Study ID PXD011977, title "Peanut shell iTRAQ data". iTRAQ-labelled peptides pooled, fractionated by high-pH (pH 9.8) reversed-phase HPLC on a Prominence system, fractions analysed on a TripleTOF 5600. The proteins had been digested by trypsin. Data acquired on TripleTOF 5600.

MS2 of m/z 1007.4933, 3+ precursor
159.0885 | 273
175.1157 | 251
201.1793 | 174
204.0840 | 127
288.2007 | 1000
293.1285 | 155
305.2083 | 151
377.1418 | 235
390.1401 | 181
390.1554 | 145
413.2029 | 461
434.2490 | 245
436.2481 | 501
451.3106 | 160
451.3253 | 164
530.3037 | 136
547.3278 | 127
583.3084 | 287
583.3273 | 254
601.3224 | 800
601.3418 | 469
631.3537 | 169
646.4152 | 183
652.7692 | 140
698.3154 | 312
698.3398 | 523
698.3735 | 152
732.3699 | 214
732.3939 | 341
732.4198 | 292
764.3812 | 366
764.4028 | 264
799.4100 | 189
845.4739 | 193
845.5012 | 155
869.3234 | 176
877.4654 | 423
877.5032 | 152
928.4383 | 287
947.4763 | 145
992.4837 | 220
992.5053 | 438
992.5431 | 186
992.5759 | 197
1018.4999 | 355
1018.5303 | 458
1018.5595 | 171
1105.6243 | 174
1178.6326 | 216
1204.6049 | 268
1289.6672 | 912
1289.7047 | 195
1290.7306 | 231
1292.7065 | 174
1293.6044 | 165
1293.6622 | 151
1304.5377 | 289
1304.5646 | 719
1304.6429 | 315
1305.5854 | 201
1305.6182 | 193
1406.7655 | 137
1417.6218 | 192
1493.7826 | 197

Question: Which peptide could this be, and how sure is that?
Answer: (itraq8)-MFN(deam)TEFNDIAENPSLDLYPTDLR - 98%

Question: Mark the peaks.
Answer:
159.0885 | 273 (n/a)
175.1157 | 251 (y1)
201.1793 | 174 (n/a)
204.0840 | 127 (n/a)
288.2007 | 1000 (y2)
293.1285 | 155 (n/a)
305.2083 | 151 (whole tag)
377.1418 | 235 (FND internal)
390.1401 | 181 (n/a)
390.1554 | 145 (n/a)
413.2029 | 461 (PSLD internal)
434.2490 | 245 (n/a)
436.2481 | 501 (b1)
451.3106 | 160 (n/a)
451.3253 | 164 (n/a)
530.3037 | 136 (n/a)
547.3278 | 127 (n/a)
583.3084 | 287 (n/a)
583.3273 | 254 (b2)
601.3224 | 800 (y5)
601.3418 | 469 (n/a)
631.3537 | 169 (n/a)
646.4152 | 183 (n/a)
652.7692 | 140 (n/a)
698.3154 | 312 (n/a)
698.3398 | 523 (b3)
698.3735 | 152 (n/a)
732.3699 | 214 (n/a)
732.3939 | 341 (n/a)
732.4198 | 292 (n/a)
764.3812 | 366 (n/a)
764.4028 | 264 (y6)
799.4100 | 189 (b4)
845.4739 | 193 (n/a)
845.5012 | 155 (n/a)
869.3234 | 176 (n/a)
877.4654 | 423 (y7)
877.5032 | 152 (n/a)
928.4383 | 287 (b5)
947.4763 | 145 (n/a)
992.4837 | 220 (n/a)
992.5053 | 438 (y8)
992.5431 | 186 (n/a)
992.5759 | 197 (n/a)
1018.4999 | 355 (n/a)
1018.5303 | 458 (n/a)
1018.5595 | 171 (n/a)
1105.6243 | 174 (n/a)
1178.6326 | 216 (n/a)
1204.6049 | 268 (n/a)
1289.6672 | 912 (y11)
1289.7047 | 195 (n/a)
1290.7306 | 231 (n/a)
1292.7065 | 174 (n/a)
1293.6044 | 165 (n/a)
1293.6622 | 151 (n/a)
1304.5377 | 289 (n/a)
1304.5646 | 719 (b8)
1304.6429 | 315 (n/a)
1305.5854 | 201 (n/a)
1305.6182 | 193 (n/a)
1406.7655 | 137 (n/a)
1417.6218 | 192 (b9)
1493.7826 | 197 (n/a)